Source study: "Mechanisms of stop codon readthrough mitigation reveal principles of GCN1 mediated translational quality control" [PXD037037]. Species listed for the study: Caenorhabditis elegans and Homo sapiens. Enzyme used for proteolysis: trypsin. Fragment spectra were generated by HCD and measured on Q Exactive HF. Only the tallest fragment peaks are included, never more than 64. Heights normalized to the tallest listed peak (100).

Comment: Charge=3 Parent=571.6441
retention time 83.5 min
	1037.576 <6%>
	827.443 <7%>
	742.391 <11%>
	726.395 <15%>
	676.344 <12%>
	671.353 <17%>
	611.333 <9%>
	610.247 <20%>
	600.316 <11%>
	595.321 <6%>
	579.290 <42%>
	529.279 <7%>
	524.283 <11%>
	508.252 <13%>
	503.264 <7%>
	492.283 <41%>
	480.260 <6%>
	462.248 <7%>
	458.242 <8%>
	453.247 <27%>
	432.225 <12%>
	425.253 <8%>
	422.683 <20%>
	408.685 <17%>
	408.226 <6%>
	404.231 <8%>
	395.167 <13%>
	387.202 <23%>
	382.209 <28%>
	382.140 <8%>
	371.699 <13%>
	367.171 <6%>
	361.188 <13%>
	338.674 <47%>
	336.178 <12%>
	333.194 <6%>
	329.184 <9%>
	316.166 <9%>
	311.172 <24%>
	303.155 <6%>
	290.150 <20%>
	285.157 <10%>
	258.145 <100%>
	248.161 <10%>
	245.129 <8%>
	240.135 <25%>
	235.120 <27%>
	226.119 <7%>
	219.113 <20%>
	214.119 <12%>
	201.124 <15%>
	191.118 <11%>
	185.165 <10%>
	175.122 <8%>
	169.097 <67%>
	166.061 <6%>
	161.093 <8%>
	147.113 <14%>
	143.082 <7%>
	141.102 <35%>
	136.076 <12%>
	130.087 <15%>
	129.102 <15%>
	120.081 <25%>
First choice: AADHIAPPITPHPFTK, very strong
Modifications: none | Chemical formula: C80H121N21O21 | Calculated mass: 1711.9046 Da | Backbone bonds with an ion: 11 of 15 | Taxon: Caenorhabditis elegans | Neutral mass: 1711.910 Da
Labelled peaks:
338.674,b7(2+)
579.290,b6
492.283,y4
120.081,immonium F
387.202,b8(2+)
290.150,b6(2+)
130.087,y1-NH3
129.102,y1-H2O
726.395,y6
147.113,y1
508.252,b5
395.167,b4
676.344,b7
524.283,y14(3+)
248.161,y2
827.443,y7
143.082,b2
367.171,a4
480.260,a5
1037.576,y9